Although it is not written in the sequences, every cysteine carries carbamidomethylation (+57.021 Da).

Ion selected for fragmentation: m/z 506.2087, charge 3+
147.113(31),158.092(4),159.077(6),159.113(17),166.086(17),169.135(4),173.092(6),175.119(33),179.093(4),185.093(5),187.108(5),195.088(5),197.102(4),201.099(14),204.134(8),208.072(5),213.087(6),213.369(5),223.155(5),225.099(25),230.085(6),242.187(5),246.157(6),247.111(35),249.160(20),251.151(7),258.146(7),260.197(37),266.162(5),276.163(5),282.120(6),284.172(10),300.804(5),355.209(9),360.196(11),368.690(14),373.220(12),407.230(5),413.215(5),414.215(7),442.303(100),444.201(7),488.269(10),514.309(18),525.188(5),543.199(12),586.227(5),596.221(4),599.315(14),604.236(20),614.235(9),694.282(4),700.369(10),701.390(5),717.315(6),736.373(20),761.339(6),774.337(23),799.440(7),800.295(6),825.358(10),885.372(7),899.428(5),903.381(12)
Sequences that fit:
1. SHGCTAEGLCCHK (0.99)
Modifications: only the fixed ones
Calculated monoisotopic mass: 1515.6017 Da
Error: +1.7 ppm
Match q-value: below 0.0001
Species: Rattus norvegicus
Neutral mass: 1515.604 Da
Peak assignments: 147.113 [y1]; 284.172 [y2]; 444.201 [y3]; 604.236 [y4]; 717.315 [y5]; 774.337 [y6]; 903.381 [y7]; 225.099 [b2]; 282.120 [b3]; 543.199 [b5]; 614.235 [b6]; 800.295 [b8]; 266.162 [y2-H2O]; 586.227 [y4-H2O]; 885.372 [y7-H2O]; 525.188 [b5-H2O]; 596.221 [b6-H2O]; 197.102 [a2]

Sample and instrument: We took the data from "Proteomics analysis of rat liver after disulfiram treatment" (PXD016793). Material from Rattus norvegicus was analysed. Proteolytic enzyme: trypsin. MS/MS on Q Exactive, fragmentation by HCD.